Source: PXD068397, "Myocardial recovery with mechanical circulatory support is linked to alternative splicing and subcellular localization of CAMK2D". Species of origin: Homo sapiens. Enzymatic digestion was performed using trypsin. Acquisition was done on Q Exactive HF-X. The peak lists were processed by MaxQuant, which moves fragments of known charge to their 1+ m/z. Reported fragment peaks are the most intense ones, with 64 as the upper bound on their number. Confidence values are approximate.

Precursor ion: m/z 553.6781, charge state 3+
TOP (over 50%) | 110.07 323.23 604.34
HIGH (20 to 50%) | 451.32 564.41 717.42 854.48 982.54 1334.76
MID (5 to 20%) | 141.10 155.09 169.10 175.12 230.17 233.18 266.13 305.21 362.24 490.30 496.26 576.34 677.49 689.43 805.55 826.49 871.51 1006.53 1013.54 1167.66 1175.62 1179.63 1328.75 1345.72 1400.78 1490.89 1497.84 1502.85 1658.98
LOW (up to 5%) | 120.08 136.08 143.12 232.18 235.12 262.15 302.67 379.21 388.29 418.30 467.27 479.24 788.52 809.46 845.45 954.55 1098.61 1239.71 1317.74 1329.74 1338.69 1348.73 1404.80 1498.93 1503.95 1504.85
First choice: [TMTpro]-GQNLHQILK[TMTpro]
Estimated probability: 99%
Other contenders: -
Mods: a TMTpro tag on the N-terminus and a TMTpro tag on K9
Elemental formula: C62[13C]14H129N17[15N]4O19
Monoisotopic mass: 1658.0125 Da
Error: +0.0 ppm
Share of listed intensity explained: 53%
Backbone bonds with an ion: 8 of 8
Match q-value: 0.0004
Observed mass: 1658.012 Da
Annotation:
110.07  imm H
266.13  internal-HQ
305.21  tag ion
362.24  b1
379.21  internal-LHQ
451.32  y1
490.30  b2
564.41  y2
576.34  a3
604.34  b3
677.49  y3
689.43  a4
717.42  b4
788.52  y4-NH3
805.55  y4
826.49  a5
854.48  b5
954.55  a6
982.54  b6